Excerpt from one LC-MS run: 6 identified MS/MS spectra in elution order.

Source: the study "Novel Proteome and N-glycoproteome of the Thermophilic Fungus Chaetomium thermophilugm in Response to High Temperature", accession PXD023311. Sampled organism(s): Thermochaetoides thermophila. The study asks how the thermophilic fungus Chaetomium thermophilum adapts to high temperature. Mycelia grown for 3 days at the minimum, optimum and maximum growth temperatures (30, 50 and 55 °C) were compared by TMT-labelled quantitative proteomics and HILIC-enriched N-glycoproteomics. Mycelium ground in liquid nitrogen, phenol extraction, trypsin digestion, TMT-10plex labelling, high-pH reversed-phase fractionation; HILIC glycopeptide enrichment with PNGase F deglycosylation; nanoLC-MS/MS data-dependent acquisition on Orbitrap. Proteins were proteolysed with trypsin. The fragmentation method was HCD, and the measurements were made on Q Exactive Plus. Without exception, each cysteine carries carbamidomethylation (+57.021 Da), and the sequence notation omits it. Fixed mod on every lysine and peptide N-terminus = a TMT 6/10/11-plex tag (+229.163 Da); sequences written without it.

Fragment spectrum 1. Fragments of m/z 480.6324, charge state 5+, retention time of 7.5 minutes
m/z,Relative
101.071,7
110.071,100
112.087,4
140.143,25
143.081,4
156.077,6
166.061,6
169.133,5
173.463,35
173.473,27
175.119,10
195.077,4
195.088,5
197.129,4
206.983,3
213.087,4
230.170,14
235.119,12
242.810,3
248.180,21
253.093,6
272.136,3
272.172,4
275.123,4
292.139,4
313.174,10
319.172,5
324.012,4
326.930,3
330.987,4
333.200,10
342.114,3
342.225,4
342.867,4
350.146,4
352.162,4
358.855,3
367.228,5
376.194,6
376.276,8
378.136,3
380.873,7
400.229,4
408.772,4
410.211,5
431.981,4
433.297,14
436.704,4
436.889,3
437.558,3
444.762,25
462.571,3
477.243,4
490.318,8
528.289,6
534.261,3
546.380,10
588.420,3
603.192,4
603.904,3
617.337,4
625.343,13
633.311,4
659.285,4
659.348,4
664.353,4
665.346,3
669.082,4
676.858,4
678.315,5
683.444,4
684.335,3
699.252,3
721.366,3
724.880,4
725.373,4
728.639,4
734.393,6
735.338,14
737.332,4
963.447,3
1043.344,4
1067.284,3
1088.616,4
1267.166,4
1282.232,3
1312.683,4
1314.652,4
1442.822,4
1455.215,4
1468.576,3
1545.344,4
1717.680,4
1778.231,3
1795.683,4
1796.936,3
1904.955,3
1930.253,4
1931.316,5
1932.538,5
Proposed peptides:
1) EGKDHDGEGGSHGGSGTGSGR	99%
PTMs: only the fixed ones
Share of listed intensity explained: 30%
Bond coverage: 10 of 20
Stretches of unproven order: E1-D4, H5-D6, G7-S11, G14-S15, S19-G20
Ions assigned: 175.119 (y(1)), 319.172 (y(3)), 376.194 (y(4)), 477.243 (y(5)), 534.261 (y(6)), 678.315 (y(8)), 735.338 (y(9)), 436.704 (y(10)++), 444.762 (b(4)++), 380.873 (b(6)+++), 725.373 (internal KDHD), 110.071 (imm(H)), 112.087 (imm(R-NH3)), 230.170 (cleaved tag)

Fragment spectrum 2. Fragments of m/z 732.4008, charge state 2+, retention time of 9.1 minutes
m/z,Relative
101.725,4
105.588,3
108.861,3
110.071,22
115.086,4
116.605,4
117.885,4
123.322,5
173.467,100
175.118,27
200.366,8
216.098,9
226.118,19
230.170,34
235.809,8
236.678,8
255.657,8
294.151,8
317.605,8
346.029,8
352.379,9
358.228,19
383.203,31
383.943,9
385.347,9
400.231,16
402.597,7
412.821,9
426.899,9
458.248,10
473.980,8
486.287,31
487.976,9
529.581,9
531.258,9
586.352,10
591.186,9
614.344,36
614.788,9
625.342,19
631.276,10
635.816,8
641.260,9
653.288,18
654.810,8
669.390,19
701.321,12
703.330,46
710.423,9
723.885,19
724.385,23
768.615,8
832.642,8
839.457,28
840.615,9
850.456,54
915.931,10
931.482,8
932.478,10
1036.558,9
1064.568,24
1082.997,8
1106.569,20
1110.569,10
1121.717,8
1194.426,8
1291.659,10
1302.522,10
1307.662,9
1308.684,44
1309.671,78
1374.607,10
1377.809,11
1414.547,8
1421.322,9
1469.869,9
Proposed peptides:
1) QQQPQPQPQR	98%
PTMs: only the fixed ones
Share of listed intensity explained: 33%
Bond coverage: 6 of 9
Stretches of unproven order: P4-Q5, P6-Q7, P8-Q9
Ions assigned: 175.118 (y(1)), 400.231 (y(3)), 625.342 (y(5)), 850.456 (y(7)), 1106.569 (y(9)), 358.228 (b(1)), 486.287 (b(2)), 614.344 (b(3)), 839.457 (b(5)), 1064.568 (b(7)), 383.203 (y(3)-NH3), 586.352 (a(3)), 723.885 (precursor-NH3++), 230.170 (cleaved tag), 724.385 (precursor-NH3++ 13C)

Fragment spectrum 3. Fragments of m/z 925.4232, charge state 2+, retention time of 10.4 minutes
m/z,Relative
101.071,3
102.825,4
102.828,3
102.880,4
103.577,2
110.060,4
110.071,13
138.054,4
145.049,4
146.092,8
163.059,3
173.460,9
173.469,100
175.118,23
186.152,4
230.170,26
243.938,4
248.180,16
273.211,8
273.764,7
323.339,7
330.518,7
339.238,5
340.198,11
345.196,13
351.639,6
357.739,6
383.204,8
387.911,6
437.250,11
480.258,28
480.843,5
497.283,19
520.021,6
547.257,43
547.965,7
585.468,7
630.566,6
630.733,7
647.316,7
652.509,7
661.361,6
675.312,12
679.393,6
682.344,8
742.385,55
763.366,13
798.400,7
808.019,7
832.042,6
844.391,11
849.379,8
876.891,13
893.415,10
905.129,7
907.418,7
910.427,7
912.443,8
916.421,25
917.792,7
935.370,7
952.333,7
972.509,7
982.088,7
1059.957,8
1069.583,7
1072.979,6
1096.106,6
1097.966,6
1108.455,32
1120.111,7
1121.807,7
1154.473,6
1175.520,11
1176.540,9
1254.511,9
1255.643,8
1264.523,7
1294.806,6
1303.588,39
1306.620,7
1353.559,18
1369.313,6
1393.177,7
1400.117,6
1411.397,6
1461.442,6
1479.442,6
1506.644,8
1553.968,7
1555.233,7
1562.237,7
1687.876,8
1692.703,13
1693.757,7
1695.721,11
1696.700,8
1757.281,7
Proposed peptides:
1) DSDGASSSGDSSAPPGAR	90%
PTMs: only the fixed ones
Share of listed intensity explained: 36%
Bond coverage: 7 of 17
Stretches of unproven order: S2-D3, G4-A5, S8-D10, S11-A13, P14-A17
Ions assigned: 175.118 (y(1)), 497.283 (y(5)), 742.385 (y(8)), 1175.520 (y(13)), 1303.588 (y(15)), 345.196 (b(1)), 547.257 (b(3)), 675.312 (b(5)), 849.379 (b(7)), 1108.455 (b(10)), 1353.559 (b(13)), 383.204 (y(4)-NH3), 480.258 (y(5)-NH3), 1264.523 (b(12)-H2O), 647.316 (a(5)), 916.421 (precursor-H2O++), 230.170 (cleaved tag)

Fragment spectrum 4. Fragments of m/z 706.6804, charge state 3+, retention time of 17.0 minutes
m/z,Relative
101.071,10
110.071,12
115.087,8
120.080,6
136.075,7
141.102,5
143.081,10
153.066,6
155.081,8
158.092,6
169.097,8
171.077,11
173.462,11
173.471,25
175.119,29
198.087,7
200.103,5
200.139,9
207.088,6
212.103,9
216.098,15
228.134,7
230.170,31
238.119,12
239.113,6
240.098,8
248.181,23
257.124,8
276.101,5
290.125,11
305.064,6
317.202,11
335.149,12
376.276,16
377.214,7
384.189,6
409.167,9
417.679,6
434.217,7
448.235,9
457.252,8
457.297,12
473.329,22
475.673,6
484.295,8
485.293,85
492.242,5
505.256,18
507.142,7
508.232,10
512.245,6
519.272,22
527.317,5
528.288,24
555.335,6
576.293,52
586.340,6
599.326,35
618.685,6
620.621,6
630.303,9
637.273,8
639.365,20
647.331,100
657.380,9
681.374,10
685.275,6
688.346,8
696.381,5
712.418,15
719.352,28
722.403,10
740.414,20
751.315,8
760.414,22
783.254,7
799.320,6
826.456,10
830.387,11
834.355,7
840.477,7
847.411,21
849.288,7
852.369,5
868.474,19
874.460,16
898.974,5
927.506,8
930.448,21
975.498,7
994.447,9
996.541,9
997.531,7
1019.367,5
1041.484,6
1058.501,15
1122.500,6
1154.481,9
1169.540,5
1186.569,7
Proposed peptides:
1) SPAPGTQQQM[Oxidation]QAEALCR	99%
PTMs: oxidation on M10
Share of listed intensity explained: 37%
Bond coverage: 13 of 16
Stretches of unproven order: P2-A3, P4-G5, A12-E13
Ions assigned: 175.119 (y(1)), 335.149 (y(2)), 448.235 (y(3)), 519.272 (y(4)), 719.352 (y(6)), 847.411 (y(7)), 994.447 (y(8)), 1122.500 (y(9)), 317.202 (b(1)), 485.293 (b(3)), 639.365 (b(5)), 740.414 (b(6)), 868.474 (b(7)), 996.541 (b(8)), 158.092 (y(1)-NH3), 630.303 (y(5)-H2O), 830.387 (y(7)-NH3), 930.448 (y(8)-CH4SO), 1058.501 (y(9)-CH4SO), 1186.569 (y(10)-CH4SO), 722.403 (b(6)-H2O), 457.297 (a(3)), 712.418 (a(6)), 840.477 (a(7)), 384.189 (internal PGTQ), 512.245 (internal PGTQQ), 101.071 (imm(Q)), 230.170 (cleaved tag)

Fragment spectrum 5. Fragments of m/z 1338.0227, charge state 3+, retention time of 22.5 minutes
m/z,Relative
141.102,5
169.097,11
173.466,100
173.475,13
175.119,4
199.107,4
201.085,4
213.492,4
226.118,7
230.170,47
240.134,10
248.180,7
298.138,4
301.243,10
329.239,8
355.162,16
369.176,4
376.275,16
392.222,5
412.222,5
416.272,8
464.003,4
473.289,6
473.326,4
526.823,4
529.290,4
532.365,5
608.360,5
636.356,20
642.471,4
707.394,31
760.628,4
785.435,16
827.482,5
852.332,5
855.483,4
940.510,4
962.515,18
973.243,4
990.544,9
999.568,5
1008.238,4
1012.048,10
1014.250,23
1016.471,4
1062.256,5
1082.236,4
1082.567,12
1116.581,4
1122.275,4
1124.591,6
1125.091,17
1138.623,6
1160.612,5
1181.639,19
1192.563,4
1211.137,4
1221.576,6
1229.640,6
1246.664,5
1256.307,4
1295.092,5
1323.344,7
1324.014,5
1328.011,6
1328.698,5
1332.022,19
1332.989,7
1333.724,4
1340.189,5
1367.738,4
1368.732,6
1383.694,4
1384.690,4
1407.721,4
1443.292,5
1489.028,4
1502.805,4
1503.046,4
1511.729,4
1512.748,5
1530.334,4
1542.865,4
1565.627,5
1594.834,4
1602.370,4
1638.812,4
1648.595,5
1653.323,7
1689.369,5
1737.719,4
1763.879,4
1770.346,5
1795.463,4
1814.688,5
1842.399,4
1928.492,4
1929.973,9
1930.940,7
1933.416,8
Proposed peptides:
1) VSGYAPSVQQSEETAPEVPTSTRPTSTTSSSTGVK	90%
PTMs: only the fixed ones
Share of listed intensity explained: 35%
Bond coverage: 15 of 34
Stretches of unproven order: P6-V8, P16-E17, P19-T32, G33-V34
Ions assigned: 376.275 (y(1)), 532.365 (y(3)), 962.515 (y(17)++), 1012.048 (y(18)++), 1125.091 (y(20)++), 1160.612 (y(21)++), 1211.137 (y(22)++), 1340.189 (y(24)++), 1383.694 (y(25)++), 1653.323 (y(30)++), 1842.399 (y(34)++), 329.239 (b(1)), 416.272 (b(2)), 473.289 (b(3)), 636.356 (b(4)), 707.394 (b(5)), 990.544 (b(8)), 1246.664 (b(10)), 1763.879 (b(15)), 1116.581 (y(20)-NH3++), 1229.640 (b(10)-NH3), 301.243 (a(1)), 608.360 (a(4)), 1332.022 (precursor-H2O+++), 298.138 (internal APE), 412.222 (internal PSVQ), 230.170 (cleaved tag)

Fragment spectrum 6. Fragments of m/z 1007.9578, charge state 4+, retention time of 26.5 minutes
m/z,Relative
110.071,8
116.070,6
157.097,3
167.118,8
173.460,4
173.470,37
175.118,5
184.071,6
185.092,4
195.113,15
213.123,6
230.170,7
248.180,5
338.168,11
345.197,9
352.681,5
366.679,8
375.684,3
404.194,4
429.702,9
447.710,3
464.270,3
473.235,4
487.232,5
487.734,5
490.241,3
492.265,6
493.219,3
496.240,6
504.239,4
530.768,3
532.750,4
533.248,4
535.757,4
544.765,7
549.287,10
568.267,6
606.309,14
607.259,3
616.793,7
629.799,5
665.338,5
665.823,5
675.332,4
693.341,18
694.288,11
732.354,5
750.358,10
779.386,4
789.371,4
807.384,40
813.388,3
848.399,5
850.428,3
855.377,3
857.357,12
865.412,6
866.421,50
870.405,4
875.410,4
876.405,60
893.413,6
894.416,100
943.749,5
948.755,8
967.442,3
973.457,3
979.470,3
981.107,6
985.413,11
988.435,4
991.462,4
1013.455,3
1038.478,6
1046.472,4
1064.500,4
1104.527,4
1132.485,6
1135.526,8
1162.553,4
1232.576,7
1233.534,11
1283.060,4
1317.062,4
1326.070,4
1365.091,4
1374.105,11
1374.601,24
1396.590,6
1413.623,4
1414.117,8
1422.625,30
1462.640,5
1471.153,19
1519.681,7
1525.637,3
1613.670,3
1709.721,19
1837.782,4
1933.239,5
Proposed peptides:
1) DFGGSGGSPPPPPSGAQQFGHGAPSEYTFQYSNCTGR	99%
PTMs: only the fixed ones
Share of listed intensity explained: 69%
Bond coverage: 24 of 36
Stretches of unproven order: P13-H21, G22-A23, P24-S25, C34-G36
Ions assigned: 175.118 (y(1)), 493.219 (y(4)), 607.259 (y(5)), 694.288 (y(6)), 857.357 (y(7)), 985.413 (y(8)), 1132.485 (y(9)), 1233.534 (y(10)), 1396.590 (y(11)), 1525.637 (y(12)), 1709.721 (y(14)), 1837.782 (y(16)), 1374.105 (y(25)++), 1422.625 (y(26)++), 948.755 (y(26)+++), 1471.153 (y(27)++), 981.107 (y(27)+++), 1519.681 (y(28)++), 1013.455 (y(28)+++), 345.197 (b(1)), 492.265 (b(2)), 549.287 (b(3)), 606.309 (b(4)), 693.341 (b(5)), 750.358 (b(6)), 807.384 (b(7)), 894.416 (b(8)), 991.462 (b(9)), 1317.062 (y(24)-NH3++), 1365.091 (y(25)-H2O++), 1413.623 (y(26)-H2O++), 1414.117 (y(26)-NH3++), 1462.640 (y(27)-NH3++), 675.332 (b(5)-H2O), 732.354 (b(6)-H2O), 789.371 (b(7)-H2O), 876.405 (b(8)-H2O), 973.457 (b(9)-H2O), 464.270 (a(2)), 779.386 (a(7)), 866.421 (a(8)), 157.097 (internal SP-CO), 167.118 (internal PP-CO), 185.092 (internal SP), 195.113 (internal PP), 404.194 (internal QQF), 110.071 (imm(H)), 230.170 (cleaved tag), 1374.601 (y(25)++ 13C)